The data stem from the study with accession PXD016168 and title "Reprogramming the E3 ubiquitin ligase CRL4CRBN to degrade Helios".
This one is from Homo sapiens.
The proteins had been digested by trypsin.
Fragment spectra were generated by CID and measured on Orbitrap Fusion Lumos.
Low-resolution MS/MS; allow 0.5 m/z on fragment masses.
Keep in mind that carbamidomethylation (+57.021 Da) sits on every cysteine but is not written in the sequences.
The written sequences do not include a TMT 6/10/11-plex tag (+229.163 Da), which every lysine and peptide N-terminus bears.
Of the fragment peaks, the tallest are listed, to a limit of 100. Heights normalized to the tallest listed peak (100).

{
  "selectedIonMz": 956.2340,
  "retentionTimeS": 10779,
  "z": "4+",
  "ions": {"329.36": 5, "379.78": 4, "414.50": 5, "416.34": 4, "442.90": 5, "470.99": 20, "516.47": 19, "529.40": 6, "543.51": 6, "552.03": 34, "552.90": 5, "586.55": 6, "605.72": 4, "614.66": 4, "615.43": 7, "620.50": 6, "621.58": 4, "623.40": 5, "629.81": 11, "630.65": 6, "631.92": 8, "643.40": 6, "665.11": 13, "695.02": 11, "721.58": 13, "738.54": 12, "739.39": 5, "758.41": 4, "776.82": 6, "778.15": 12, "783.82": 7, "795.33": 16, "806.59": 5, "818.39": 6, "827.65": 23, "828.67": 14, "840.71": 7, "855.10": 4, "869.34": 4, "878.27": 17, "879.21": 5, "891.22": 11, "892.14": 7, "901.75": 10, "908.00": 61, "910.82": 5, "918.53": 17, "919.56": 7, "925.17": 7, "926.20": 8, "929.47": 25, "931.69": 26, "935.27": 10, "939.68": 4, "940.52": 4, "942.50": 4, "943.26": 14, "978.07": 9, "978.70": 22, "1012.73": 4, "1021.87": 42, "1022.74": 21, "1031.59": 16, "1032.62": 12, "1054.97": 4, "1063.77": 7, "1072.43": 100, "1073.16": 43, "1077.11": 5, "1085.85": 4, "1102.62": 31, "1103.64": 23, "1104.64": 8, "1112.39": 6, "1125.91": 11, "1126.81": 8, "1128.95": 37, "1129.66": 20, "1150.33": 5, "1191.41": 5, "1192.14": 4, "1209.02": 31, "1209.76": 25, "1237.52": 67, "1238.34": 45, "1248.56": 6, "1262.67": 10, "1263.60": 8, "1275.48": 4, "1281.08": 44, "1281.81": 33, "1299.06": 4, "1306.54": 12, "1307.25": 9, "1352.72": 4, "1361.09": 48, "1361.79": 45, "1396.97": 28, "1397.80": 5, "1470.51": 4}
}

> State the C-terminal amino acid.
Lysine (K).

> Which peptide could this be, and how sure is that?
VSLNDCLACSGCITSAETVLITQQSHEELK
Conf.: almost certain
Other candidates: none close

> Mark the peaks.
665.11 y9²⁺, 721.58 y10²⁺, 778.15 y11²⁺, 827.65 y12²⁺, 878.27 y13²⁺, 978.07 y15²⁺, 1021.87 y16²⁺, 1072.43 y17²⁺, 1128.95 y18²⁺, 1209.02 y19²⁺, 1237.52 y20²⁺, 1281.08 y21²⁺, 1361.09 y22²⁺, 329.36 b1, 416.34 b2, 529.40 b3, 643.40 b4, 758.41 b5, 918.53 b6, 1031.59 b7, 516.47 b7²⁺, 1102.62 b8, 552.03 b8²⁺, 1262.67 b9, 631.92 b9²⁺, 1209.76 y8-H2O, 919.56 b6 isotope, 1032.62 b7 isotope, 1103.64 b8 isotope, 1263.60 b9 isotope

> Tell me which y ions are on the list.
y9, y10, y11, y12, y13, y15, y16, y17, y18, y19, y20, y21 and y22.

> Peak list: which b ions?
b1, b2, b3, b4, b5, b6, b7, b8 and b9.

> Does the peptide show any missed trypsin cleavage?
It has none.

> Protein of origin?
Cytosolic iron-sulfur assembly component 3 (CIAO3, Q9H6Q4), residues 66 to 95.